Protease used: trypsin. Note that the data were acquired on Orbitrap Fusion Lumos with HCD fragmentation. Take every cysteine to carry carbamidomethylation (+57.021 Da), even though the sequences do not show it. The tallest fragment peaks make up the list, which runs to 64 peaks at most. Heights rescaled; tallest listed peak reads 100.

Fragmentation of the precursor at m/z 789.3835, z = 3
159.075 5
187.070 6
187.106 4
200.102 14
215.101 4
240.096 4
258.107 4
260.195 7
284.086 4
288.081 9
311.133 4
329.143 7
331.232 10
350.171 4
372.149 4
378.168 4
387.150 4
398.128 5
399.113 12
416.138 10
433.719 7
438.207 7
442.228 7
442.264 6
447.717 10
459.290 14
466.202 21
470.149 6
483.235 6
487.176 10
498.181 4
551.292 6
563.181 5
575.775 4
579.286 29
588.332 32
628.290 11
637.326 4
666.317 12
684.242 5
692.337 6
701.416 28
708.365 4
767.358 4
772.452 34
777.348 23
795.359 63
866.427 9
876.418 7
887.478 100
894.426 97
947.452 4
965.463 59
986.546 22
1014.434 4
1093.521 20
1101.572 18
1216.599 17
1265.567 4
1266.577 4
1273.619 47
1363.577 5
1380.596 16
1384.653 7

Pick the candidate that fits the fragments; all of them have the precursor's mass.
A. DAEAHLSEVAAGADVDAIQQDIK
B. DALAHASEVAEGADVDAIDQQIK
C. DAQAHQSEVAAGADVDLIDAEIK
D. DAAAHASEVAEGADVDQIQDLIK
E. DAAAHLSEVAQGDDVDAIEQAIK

(E)
b and y ions matched to peaks: 3 for A, 9 for B, 2 for C, 5 for D and 27 for E.

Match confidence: 0.99
Peaks accounted for: 159.075 a2 | 187.070 b2 | 187.106 DV-28 internal | 200.102 AQ internal | 215.101 DV internal | 240.096 b3-18 | 258.107 b3 | 260.195 y2 | 288.081 GDD internal | 311.133 b4-18 | 329.143 b4 | 331.232 y3 | 372.149 AQGD internal | 387.150 GDDV internal | 416.138 QGDD internal | 438.207 a5 | 442.228 AIEQ internal | 442.264 y4-17 | 447.717 b9^2+ | 459.290 y4 | 466.202 b5 | 483.235 b10^2+ | 551.292 y10^2+ | 575.775 b12^2+ | 579.286 b6 | 588.332 y5 | 666.317 b7 | 692.337 y13-18^2+ | 701.416 y6 | 772.452 y7 | 777.348 b8-18 | 795.359 b8 | 866.427 a9 | 876.418 b9-18 | 887.478 y8 | 894.426 b9 | 947.452 b10-18 | 965.463 b10 | 986.546 y9 | 1093.521 b11 | 1101.572 y10 | 1216.599 y11 | 1265.567 b13 | 1266.577 b13 13C | 1273.619 y12 | 1363.577 b14-17 | 1380.596 b14 | 1384.653 y13-17